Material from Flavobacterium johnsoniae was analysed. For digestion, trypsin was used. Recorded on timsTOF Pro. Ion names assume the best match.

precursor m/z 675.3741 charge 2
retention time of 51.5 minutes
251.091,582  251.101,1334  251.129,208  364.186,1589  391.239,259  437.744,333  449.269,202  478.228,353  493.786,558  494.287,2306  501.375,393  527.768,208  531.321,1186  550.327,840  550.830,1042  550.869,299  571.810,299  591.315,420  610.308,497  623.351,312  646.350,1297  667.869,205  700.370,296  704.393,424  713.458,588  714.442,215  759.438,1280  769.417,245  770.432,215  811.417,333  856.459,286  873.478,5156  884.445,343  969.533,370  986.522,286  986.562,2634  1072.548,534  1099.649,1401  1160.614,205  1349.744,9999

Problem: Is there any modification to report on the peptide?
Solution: No modifications to list.

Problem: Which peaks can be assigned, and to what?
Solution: 531.321 is y4; 646.350 is y5 +D; 759.438 is y6 +I; 873.478 is y7 +N; 986.562 is y8 +I; 493.786 is y8^2; 1099.649 is y9 +I; 550.327 is y9^2; 251.101 is b2 +SY; 364.186 is b3 +I; 591.315 is b5 +IN; 704.393 is b6 +I; 856.459 is y7-NH3; 969.533 is y8-NH3; 623.351 is y10-NH3^2; 1349.744 is prec; 550.830 is y9^2 isotope

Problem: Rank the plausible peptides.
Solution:
- SYIINIDKVER (0.99)